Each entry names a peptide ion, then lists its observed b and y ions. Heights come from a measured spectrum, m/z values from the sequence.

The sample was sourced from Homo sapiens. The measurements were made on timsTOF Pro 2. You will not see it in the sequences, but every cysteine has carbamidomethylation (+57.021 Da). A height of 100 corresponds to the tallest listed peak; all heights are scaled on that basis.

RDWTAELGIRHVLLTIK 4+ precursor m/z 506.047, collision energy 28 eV
272.135 (int. 13) [b2]
361.245 (int. 14) [y3]
458.215 (int. 12) [b3]
474.329 (int. 24) [y4]
546.866 (int. 2) [y9²⁺]
559.262 (int. 35) [b4]
575.377 (int. 100) [y10²⁺]
587.413 (int. 24) [y5]
599.820 (int. 33) [b10²⁺]
630.299 (int. 27) [b5]
631.919 (int. 13) [y11²⁺]
668.349 (int. 32) [b11²⁺]
686.481 (int. 12) [y6]
696.440 (int. 44) [y12²⁺]
731.959 (int. 18) [y13²⁺]
759.342 (int. 63) [b6]
774.426 (int. 19) [b13²⁺]
782.483 (int. 16) [y14²⁺]
872.426 (int. 4) [b7]

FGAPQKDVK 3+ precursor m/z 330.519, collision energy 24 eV
309.184 (int. 100) [y5²⁺]
357.711 (int. 57) [y6²⁺]
489.303 (int. 78) [y4]
617.362 (int. 46) [y5]
714.414 (int. 65) [y6]

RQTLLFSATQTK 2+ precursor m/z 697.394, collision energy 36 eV
376.219 (int. 42) [y3]
477.267 (int. 100) [y4]
499.299 (int. 66) [b4]
612.383 (int. 20) [b5]
635.336 (int. 43) [y6]
759.451 (int. 79) [b6]
846.483 (int. 54) [b7]
895.488 (int. 50) [y8]
917.520 (int. 49) [b8]
1018.568 (int. 56) [b9]
1146.627 (int. 48) [b10]
1247.674 (int. 12) [b11]

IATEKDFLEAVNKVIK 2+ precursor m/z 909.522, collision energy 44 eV
359.265 (int. 100) [y3]
543.314 (int. 91) [b5]
658.341 (int. 65) [b6]
700.472 (int. 57) [y6]
771.509 (int. 60) [y7]
805.409 (int. 60) [b7]
900.551 (int. 41) [y8]
918.493 (int. 29) [b8]
1013.635 (int. 48) [y9]
1047.536 (int. 59) [b9]
1118.573 (int. 26) [b10]
1217.641 (int. 15) [b11]
1275.731 (int. 55) [y11]
1403.826 (int. 84) [y12]

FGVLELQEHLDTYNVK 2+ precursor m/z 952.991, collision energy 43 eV
304.166 (int. 75) [b3]
417.250 (int. 83) [b4]
523.287 (int. 100) [y4]
546.292 (int. 98) [b5]
624.335 (int. 80) [y5]
739.362 (int. 52) [y6]
787.435 (int. 69) [b7]
852.446 (int. 67) [y7]
916.477 (int. 76) [b8]
989.505 (int. 29) [y8]
1053.536 (int. 54) [b9]
1166.620 (int. 41) [b10]
1246.606 (int. 16) [y10]
1281.647 (int. 46) [b11]
1359.690 (int. 17) [y11]
1488.733 (int. 57) [y12]
1601.817 (int. 62) [y13]
1659.801 (int. 7) [b14]

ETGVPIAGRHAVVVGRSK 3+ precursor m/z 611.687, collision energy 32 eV
231.098 (int. 30) [b2]
288.119 (int. 34) [b3]
387.187 (int. 8) [b4]
447.267 (int. 21) [y4]
476.788 (int. 18) [y9²⁺]
545.294 (int. 25) [b11²⁺]
546.336 (int. 18) [y5]
583.349 (int. 15) [y11²⁺]
594.828 (int. 29) [b12²⁺]
618.868 (int. 19) [y12²⁺]
645.404 (int. 13) [y6]
675.410 (int. 18) [y13²⁺]
693.896 (int. 7) [b14²⁺]
723.936 (int. 100) [y14²⁺]
744.473 (int. 7) [y7]
801.981 (int. 15) [y16²⁺]
852.505 (int. 2) [y17²⁺]
881.484 (int. 14) [b9]

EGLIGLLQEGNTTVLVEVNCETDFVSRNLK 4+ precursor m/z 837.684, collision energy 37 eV
300.155 (int. 33) [b3]
413.239 (int. 41) [b4]
470.261 (int. 46) [b5]
617.373 (int. 38) [y5]
696.429 (int. 31) [b7]
824.488 (int. 24) [b8]
855.909 (int. 30) [y14²⁺]
905.444 (int. 42) [y15²⁺]
961.986 (int. 37) [y16²⁺]
1010.552 (int. 100) [b10]
1011.520 (int. 47) [y17²⁺]
1112.568 (int. 53) [y19²⁺]

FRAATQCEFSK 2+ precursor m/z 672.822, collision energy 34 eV
234.145 (int. 41) [y2]
304.177 (int. 57) [b2]
381.213 (int. 100) [y3]
446.251 (int. 52) [b4]
510.256 (int. 74) [y4]
547.299 (int. 85) [b5]
675.357 (int. 63) [b6]
798.345 (int. 64) [y6]
835.388 (int. 46) [b7]
899.393 (int. 56) [y7]
964.431 (int. 75) [b8]
970.430 (int. 93) [y8]
1041.467 (int. 62) [y9]
1111.499 (int. 38) [b9]
1198.531 (int. 37) [b10]

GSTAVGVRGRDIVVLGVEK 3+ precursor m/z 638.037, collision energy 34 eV
317.146 (int. 38) [b4]
432.245 (int. 15) [y4]
471.267 (int. 25) [b10²⁺]
473.235 (int. 27) [b6]
528.781 (int. 39) [b11²⁺]
564.343 (int. 38) [y10²⁺]
572.304 (int. 19) [b7]
634.857 (int. 51) [b13²⁺]
644.398 (int. 3) [y6]
684.391 (int. 11) [b14²⁺]
728.405 (int. 30) [b8]
740.933 (int. 41) [b15²⁺]
743.466 (int. 11) [y7]
748.949 (int. 15) [y14²⁺]
769.444 (int. 32) [b16²⁺]
798.483 (int. 19) [y15²⁺]
818.978 (int. 76) [b17²⁺]
834.002 (int. 22) [y16²⁺]
856.550 (int. 17) [y8]
883.500 (int. 100) [b18²⁺]
884.526 (int. 32) [y17²⁺]
1056.554 (int. 28) [b11]

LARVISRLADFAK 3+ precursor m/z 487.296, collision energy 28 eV
341.230 (int. 6) [b3]
365.218 (int. 8) [y3]
398.761 (int. 16) [b7²⁺]
440.298 (int. 15) [b4]
455.303 (int. 10) [b8²⁺]
548.335 (int. 100) [b10²⁺]
551.282 (int. 7) [y5]
553.382 (int. 7) [b5]
560.330 (int. 10) [y10²⁺]
621.870 (int. 23) [b11²⁺]
640.414 (int. 3) [b6]
657.388 (int. 37) [b12²⁺]
664.366 (int. 8) [y6]
796.515 (int. 7) [b7]
980.636 (int. 15) [b9]
1242.732 (int. 15) [b11]

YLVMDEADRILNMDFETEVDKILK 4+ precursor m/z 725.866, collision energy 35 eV
260.197 (int. 77) [y2]
277.155 (int. 89) [b2]
473.284 (int. 7) [y8²⁺]
501.376 (int. 52) [y4]
611.340 (int. 45) [y10²⁺]
616.403 (int. 37) [y5]
668.853 (int. 67) [y11²⁺]
715.471 (int. 52) [y6]
734.374 (int. 70) [y12²⁺]
791.395 (int. 59) [y13²⁺]
844.514 (int. 100) [y7]
904.479 (int. 46) [y15²⁺]
945.562 (int. 39) [y8]
1040.043 (int. 88) [y17²⁺]
1074.604 (int. 25) [y9]
1075.562 (int. 30) [y18²⁺]
1197.597 (int. 47) [y20²⁺]
1221.672 (int. 46) [y10]
1377.672 (int. 56) [b23²⁺]